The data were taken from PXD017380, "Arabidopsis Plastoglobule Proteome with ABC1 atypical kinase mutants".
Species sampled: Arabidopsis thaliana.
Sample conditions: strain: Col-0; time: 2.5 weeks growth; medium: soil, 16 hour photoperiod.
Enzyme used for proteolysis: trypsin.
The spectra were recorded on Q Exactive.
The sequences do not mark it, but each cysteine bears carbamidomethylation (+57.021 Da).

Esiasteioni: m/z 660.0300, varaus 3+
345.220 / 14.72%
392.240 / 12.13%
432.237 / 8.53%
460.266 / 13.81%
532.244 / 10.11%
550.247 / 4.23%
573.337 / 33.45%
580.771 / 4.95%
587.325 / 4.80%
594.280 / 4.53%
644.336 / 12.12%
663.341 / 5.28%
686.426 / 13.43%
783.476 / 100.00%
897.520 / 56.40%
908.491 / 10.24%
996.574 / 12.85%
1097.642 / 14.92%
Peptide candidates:
  IDFSSIFATVNPIIDAVR | high, 99%
Formula: C91H144N22O27
Precursor error: +5.6 ppm
Explained intensity: 82%
Order not shown by the fragments: I1-S5, F7-A8, I14-D15, A16-R18
Explained peaks: y3+ 345.220 | y7++ 392.240 | b5-H2O+ 532.244 | b5+ 550.247 | y5+ 573.337 | b6+ 663.341 | y6+ 686.426 | y7+ 783.476 | y8+ 897.520 | y9+ 996.574 | y10+ 1097.642